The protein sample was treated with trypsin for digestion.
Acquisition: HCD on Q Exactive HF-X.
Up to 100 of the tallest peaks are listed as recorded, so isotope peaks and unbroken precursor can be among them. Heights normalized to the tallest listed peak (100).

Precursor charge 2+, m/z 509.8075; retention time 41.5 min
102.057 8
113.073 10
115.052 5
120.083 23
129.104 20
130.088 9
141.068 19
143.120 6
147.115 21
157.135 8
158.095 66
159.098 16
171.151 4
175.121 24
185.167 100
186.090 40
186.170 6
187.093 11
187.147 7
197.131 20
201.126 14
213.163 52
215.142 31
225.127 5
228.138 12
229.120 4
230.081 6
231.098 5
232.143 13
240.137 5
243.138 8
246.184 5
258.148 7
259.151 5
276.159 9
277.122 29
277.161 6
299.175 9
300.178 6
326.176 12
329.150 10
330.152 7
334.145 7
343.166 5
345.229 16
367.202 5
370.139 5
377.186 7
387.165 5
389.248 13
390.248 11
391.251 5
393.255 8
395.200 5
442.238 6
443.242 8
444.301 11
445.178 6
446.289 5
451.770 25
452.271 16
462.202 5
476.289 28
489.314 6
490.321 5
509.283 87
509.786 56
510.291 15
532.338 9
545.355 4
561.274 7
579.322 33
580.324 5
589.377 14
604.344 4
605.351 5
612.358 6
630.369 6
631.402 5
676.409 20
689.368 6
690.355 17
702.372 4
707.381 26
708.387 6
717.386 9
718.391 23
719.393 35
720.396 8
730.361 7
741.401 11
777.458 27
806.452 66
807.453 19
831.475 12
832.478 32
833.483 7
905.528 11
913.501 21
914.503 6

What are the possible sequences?
LVVQGEFVK (high)

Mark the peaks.
ion	m/z
Imm-E	102.057
Imm-F	120.083
y(1)-18	129.104
y(1)-17	130.088
y(1)	147.115
a(2)	185.167
a(2) M+1	186.170
b(2)	213.163
y(2)	246.184
int. GEF	334.145
y(3)	393.255
int. QGEF	462.202
y(5)	579.322
y(5) M+1	580.324
y(6)-18	689.368
y(6)-17	690.355
y(6)	707.381
y(6) M+1	708.387
y(7)	806.452
y(7) M+1	807.453
y(8)	905.528
Probably mixed in: ELTSLSTIR (2+), giving y(1) 175.121, b(2) 243.138, y(4) 476.289, y(5) 589.377, y(6) 676.409, y(7) 777.458